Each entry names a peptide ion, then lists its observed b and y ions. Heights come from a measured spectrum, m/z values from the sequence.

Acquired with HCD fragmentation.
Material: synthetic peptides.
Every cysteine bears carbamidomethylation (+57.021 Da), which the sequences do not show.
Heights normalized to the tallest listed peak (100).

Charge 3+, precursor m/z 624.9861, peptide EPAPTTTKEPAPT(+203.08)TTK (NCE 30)
pico 147.113 intens. 2 y1+; pico 248.160 intens. 3 y2+; pico 349.208 intens. 2 y3+; pico 826.430 intens. 100 b8+; pico 1175.615 intens. 1 y9+

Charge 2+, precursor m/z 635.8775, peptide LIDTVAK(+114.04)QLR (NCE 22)
pico 175.119 intens. 21 y1+; pico 227.175 intens. 22 b2+; pico 288.203 intens. 14 y2+; pico 342.202 intens. 19 b3+; pico 416.262 intens. 24 y3+
pico 443.250 intens. 23 b4+; pico 522.793 intens. 60 y8++; pico 542.318 intens. 22 b5+; pico 579.336 intens. 38 y9++; pico 613.356 intens. 14 b6+
pico 658.399 intens. 30 y4+; pico 729.437 intens. 99 y5+; pico 828.505 intens. 28 y6+; pico 855.493 intens. 13 b7+; pico 929.553 intens. 30 y7+
pico 983.552 intens. 9 b8+; pico 1044.580 intens. 100 y8+; pico 1096.636 intens. 20 b9+

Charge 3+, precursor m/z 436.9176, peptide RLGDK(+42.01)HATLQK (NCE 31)
pico 147.113 intens. 28 y1+; pico 275.171 intens. 10 y2+; pico 349.203 intens. 12 y6++; pico 375.206 intens. 65 b6++; pico 388.255 intens. 4 y3+
pico 410.725 intens. 58 b7++; pico 434.256 intens. 19 y7++; pico 442.241 intens. 100 b4+; pico 461.249 intens. 82 b8++; pico 489.303 intens. 11 y4+
pico 517.791 intens. 17 b9++; pico 560.340 intens. 27 y5+; pico 581.820 intens. 9 b10++; pico 612.346 intens. 39 b5+; pico 697.399 intens. 7 y6+
pico 749.405 intens. 14 b6+; pico 820.442 intens. 5 b7+; pico 1034.574 intens. 2 b9+

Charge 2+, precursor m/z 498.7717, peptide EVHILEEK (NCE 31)
pico 147.113 intens. 27 y1+; pico 229.118 intens. 5 b2+; pico 240.134 intens. 9 b4++; pico 276.155 intens. 40 y2+; pico 366.177 intens. 46 b3+
pico 384.716 intens. 100 y6++; pico 405.198 intens. 11 y3+; pico 434.250 intens. 15 y7++; pico 479.261 intens. 15 b4+; pico 518.282 intens. 48 y4+
pico 592.345 intens. 9 b5+; pico 631.366 intens. 47 y5+; pico 721.388 intens. 10 b6+; pico 768.425 intens. 37 y6+; pico 850.430 intens. 4 b7+
pico 867.493 intens. 1 y7+

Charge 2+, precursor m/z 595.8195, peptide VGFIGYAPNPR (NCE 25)
pico 157.097 intens. 2 b2+; pico 272.172 intens. 3 y2+; pico 304.166 intens. 43 b3+; pico 417.250 intens. 8 b4+; pico 444.240 intens. 5 y8++
pico 474.271 intens. 4 b5+; pico 483.267 intens. 26 y4+; pico 517.775 intens. 3 y9++; pico 546.285 intens. 4 y10++; pico 554.305 intens. 24 y5+
pico 637.334 intens. 3 b6+; pico 708.372 intens. 3 b7+; pico 717.368 intens. 22 y6+; pico 774.389 intens. 100 y7+; pico 887.473 intens. 20 y8+
pico 1034.542 intens. 1 y9+; pico 1091.563 intens. 4 y10+

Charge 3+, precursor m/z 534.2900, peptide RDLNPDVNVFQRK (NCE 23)
pico 445.764 intens. 100 y7++; pico 499.262 intens. 67 b4+; pico 578.341 intens. 67 y4+; pico 711.342 intens. 67 b6+

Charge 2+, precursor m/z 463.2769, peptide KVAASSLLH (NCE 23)
pico 156.077 intens. 63 y1+; pico 228.171 intens. 19 b2+; pico 269.161 intens. 10 y2+; pico 299.208 intens. 5 b3+; pico 370.245 intens. 4 b4+
pico 382.245 intens. 2 y3+; pico 399.229 intens. 1 y8++; pico 457.277 intens. 2 b5+; pico 469.277 intens. 4 y4+; pico 544.309 intens. 2 b6+
pico 556.309 intens. 12 y5+; pico 627.346 intens. 16 y6+; pico 657.393 intens. 10 b7+; pico 698.383 intens. 100 y7+; pico 770.477 intens. 46 b8+
pico 797.452 intens. 54 y8+

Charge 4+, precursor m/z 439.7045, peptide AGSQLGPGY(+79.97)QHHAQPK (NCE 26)
pico 129.066 intens. 6 b2+; pico 147.113 intens. 2 y1+; pico 216.098 intens. 10 b3+; pico 244.166 intens. 17 y2+; pico 290.664 intens. 3 y5++
pico 344.156 intens. 28 b4+; pico 414.852 intens. 74 y10+++; pico 433.859 intens. 20 y11+++; pico 443.261 intens. 3 y4+; pico 457.241 intens. 4 b5+
pico 471.554 intens. 2 y12+++; pico 514.262 intens. 3 b6+; pico 544.737 intens. 6 y8++; pico 573.248 intens. 30 y9++; pico 580.320 intens. 5 y5+
pico 621.774 intens. 100 y10++; pico 650.285 intens. 48 y11++; pico 706.827 intens. 9 y12++; pico 717.379 intens. 2 y6+

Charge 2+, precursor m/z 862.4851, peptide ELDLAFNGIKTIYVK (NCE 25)
pico 147.113 intens. 50 y1+; pico 246.181 intens. 25 y2+; pico 358.161 intens. 50 b3+; pico 409.245 intens. 25 y3+; pico 542.282 intens. 25 b5+
pico 591.848 intens. 25 y10++; pico 683.908 intens. 75 y12++; pico 741.422 intens. 50 y13++; pico 921.577 intens. 25 y8+; pico 1035.620 intens. 75 y9+
pico 1182.688 intens. 100 y10+; pico 1253.725 intens. 75 y11+; pico 1315.726 intens. 25 b12+

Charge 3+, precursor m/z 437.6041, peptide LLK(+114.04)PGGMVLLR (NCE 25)
pico 175.119 intens. 9 y1+; pico 201.147 intens. 6 y3++; pico 227.175 intens. 18 b2+; pico 250.681 intens. 7 y4++; pico 288.203 intens. 19 y2+
pico 401.287 intens. 100 y3+; pico 406.228 intens. 6 b7++; pico 421.749 intens. 34 y8++; pico 469.313 intens. 18 b3+; pico 500.355 intens. 67 y4+
pico 542.818 intens. 56 y9++; pico 599.360 intens. 10 y10++; pico 623.388 intens. 7 b5+; pico 631.396 intens. 9 y5+; pico 680.409 intens. 17 b6+
pico 688.417 intens. 10 y6+; pico 745.439 intens. 15 y7+; pico 811.449 intens. 35 b7+; pico 842.492 intens. 25 y8+; pico 910.518 intens. 6 b8+